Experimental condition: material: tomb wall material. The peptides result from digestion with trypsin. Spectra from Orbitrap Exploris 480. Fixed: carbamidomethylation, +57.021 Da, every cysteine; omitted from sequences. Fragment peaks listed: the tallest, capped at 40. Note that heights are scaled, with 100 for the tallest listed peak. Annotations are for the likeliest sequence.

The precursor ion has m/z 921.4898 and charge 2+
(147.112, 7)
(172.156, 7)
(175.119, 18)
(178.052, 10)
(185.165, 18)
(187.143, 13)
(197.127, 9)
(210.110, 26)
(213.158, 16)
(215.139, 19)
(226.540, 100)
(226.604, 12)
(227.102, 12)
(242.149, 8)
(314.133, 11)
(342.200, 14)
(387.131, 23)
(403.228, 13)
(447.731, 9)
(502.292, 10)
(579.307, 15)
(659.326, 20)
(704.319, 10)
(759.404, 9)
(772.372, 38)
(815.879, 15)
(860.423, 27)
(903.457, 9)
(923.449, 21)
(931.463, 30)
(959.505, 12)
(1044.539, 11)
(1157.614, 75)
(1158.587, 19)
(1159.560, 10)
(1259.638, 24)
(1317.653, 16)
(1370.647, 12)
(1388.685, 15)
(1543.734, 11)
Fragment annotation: 175.119 (y(1) +R), 704.319 (y(6)), 860.423 (y(8) +GV), 931.463 (y(9) +A), 1044.539 (y(10) +L), 1158.587 (y(11) +N), 1259.638 (y(12) +T), 213.158 (b(2) +IV), 342.200 (b(3) +E), 1370.647 (y(13)-NH3), 185.165 (a(2)), 242.149 (int(LAG))
Putative peptide: IVELQTNLAGVSAQNER [very strong]
Monoisotopic mass: 1840.9643 Da; Explained intensity: 27%; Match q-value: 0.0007; Order taken from the database: I1-V2, L4-Q5, G10-V11, S12-E16